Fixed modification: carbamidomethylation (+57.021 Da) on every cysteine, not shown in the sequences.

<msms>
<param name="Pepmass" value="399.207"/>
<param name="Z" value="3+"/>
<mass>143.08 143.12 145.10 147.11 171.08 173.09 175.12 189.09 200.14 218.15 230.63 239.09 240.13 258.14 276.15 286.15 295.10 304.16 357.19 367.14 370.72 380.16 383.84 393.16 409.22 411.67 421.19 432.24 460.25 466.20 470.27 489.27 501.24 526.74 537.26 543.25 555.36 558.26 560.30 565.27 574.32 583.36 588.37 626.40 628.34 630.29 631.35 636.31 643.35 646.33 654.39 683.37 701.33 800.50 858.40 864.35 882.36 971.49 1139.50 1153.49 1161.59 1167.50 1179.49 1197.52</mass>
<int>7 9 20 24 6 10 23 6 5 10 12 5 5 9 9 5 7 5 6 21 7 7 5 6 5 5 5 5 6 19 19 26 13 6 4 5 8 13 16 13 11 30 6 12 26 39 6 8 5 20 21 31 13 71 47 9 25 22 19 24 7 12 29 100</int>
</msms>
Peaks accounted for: 147.11 -> y1 | 258.14 -> y2-H2O | 276.15 -> y2 | 367.14 -> b3 | 432.24 -> y4 | 466.20 -> b4 | 489.27 -> y5 | 560.30 -> y6 | 565.27 -> b5 | 636.31 -> b6
ID: DNHVVAAGGVEK (99%)
Modifications: none; Intensity explained: 15%; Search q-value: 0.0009; Protein: Nicotinate-nucleotide pyrophosphorylase [carboxylating] (QPRT, Q15274); Position in protein: 172-183; Organism: Homo sapiens; Observed mass: 1194.599 Da; Residues the ladder does not order: D1-H3, G9-V10

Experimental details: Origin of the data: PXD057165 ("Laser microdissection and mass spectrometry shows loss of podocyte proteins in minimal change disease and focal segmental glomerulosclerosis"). Taxonomy: Homo sapiens. Experimental condition: material: kidney glomeruli (laser-microdissected, FFPE biopsy); clinical group: membranous nephropathy. The protease used was trypsin. Data were collected on Q Exactive.